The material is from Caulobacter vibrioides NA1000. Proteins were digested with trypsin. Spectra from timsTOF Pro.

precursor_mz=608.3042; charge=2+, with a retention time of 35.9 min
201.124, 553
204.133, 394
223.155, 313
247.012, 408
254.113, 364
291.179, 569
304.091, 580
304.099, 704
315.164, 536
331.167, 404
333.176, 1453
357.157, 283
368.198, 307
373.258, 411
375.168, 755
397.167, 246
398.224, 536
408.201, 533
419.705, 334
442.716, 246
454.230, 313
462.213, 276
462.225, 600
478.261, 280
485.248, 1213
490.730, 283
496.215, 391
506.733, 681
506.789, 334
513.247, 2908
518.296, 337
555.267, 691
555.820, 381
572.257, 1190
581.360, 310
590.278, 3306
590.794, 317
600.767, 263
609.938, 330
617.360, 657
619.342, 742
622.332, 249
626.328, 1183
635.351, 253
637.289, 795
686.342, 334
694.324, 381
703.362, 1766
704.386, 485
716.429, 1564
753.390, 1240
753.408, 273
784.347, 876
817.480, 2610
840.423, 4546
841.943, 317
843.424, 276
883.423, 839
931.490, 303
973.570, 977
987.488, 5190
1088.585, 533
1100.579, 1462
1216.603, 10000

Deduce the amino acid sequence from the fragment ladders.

The precursor m/z of 608.3042 at charge 2+ translates to a neutral mass of 1214.594 Da.

From the C-terminus, the y series, with water plus one proton (19.018) as its origin:
y2 204.133: +185.115 = a gap consistent with G + K
y3 333.176: +129.043 = E
y4 462.225: +129.049 = E
y5 590.278: +128.053 = Q
y6 703.362: +113.084 = L/I
y7 840.423: +137.061 = H
y8 987.488: +147.065 = F
y9 1100.579: +113.091 = L/I
Step from the last y ion to MH+: 115.02 = D

b ladder as read from the N-terminus, with a proton (1.007) as the base:
b? 513.247: +512.240 = a stretch of undetermined residues
b? 626.328: +113.081 = L/I
b? 883.423: +257.095 = a gap consistent with C(+57.02) + P, or E + Q
MH+ minus water minus the last b ion: 314.17 = a gap consistent with K + W

These steps get as far as DLFHLQEE<185.115>, leaving the gaps open. Leu and Ile weigh the same, so both are written L.

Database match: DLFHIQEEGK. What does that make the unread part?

185.115 Da is GK, whose residues add up to 185.116.
The peptide's calculated mass is 1214.593 Da.

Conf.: 0.99
Peak identities: a2 = 201.124, y2 = 204.133, y3-H2O = 315.164, y3 = 333.176, y4 = 462.225, y8-H2O++ = 485.248, b8++ = 506.733, b4 = 513.247, y5-H2O = 572.257, y5 = 590.278, b5 = 626.328, y6-NH3 = 686.342, y6 = 703.362, y7 = 840.423, b7 = 883.423, y8 = 987.488, y9 = 1100.579